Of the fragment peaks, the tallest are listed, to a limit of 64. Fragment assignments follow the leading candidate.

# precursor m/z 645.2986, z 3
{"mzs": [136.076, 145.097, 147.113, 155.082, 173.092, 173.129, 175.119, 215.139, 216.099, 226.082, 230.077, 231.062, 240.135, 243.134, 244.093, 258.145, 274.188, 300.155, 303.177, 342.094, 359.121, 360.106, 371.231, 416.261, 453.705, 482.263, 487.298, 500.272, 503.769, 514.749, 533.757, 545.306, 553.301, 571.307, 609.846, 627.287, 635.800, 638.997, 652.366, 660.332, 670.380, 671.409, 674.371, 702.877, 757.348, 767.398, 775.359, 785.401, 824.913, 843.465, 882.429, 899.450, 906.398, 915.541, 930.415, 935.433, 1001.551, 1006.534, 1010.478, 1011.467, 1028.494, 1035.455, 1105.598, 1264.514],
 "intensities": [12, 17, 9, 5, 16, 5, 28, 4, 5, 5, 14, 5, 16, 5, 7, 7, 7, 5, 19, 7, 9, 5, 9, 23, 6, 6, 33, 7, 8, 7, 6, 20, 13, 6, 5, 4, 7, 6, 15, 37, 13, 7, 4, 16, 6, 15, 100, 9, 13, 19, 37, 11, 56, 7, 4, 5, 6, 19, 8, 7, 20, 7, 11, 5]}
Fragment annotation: 175.119 -> y1 +R; 303.177 -> y2 +Q; 416.261 -> y3 +L; 545.306 -> y4 +E; 660.332 -> y5 +D; 775.359 -> y6 +D; 906.398 -> y7 +M; 453.705 -> y7++; 1035.455 -> y8 +E; 1264.514 -> y10 +DN; 258.145 -> b2 +EK; 371.231 -> b3 +I; 500.272 -> b4 +E; 571.307 -> b5 +A; 670.380 -> b6 +V; 785.401 -> b7 +D; 899.450 -> b8 +N; 1028.494 -> b9 +E; 514.749 -> b9++; 757.348 -> y6-H2O; 240.135 -> b2-H2O; 482.263 -> b4-H2O; 553.301 -> b5-H2O; 652.366 -> b6-H2O; 767.398 -> b7-H2O; 882.429 -> b8-NH3; 1010.478 -> b9-H2O; 1011.467 -> b9-NH3; 215.139 -> internal-IE-CO; 216.099 -> internal-NE-CO; 226.082 -> internal-NE-H2O; 230.077 -> internal-DN; 231.062 -> internal-DD; 243.134 -> internal-IE; 244.093 -> internal-NE; 300.155 -> internal-EAV; 342.094 -> internal-DDE-H2O; 359.121 -> internal-DNE; 360.106 -> internal-DDE
Assignment: EKIEAVDNEMDDELQR
Probability: 99%
Elemental formula: C78H128N22O33S; Calculated mass: 1932.8735 Da; Precursor error: +0.3 ppm; Intensity explained: 70%; Cleavages seen: 14 of 15; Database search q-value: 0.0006; Source protein: Golgi apparatus protein 1 (WBGene00092438, A0A8R1U4X7); Taxon: Pristionchus pacificus

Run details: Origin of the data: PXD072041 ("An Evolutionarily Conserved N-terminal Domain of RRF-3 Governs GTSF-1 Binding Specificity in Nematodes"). Species in the dataset: Caenorhabditis briggsae and Pristionchus pacificus. The sample: material: whole animals (gravid adults); genotype: wild type; treatment: IgG control (rabbit IgG); time: adult; extract: immunoprecipitation. Protease used: trypsin. Mass spectrometer Q Exactive Plus, fragmentation HCD.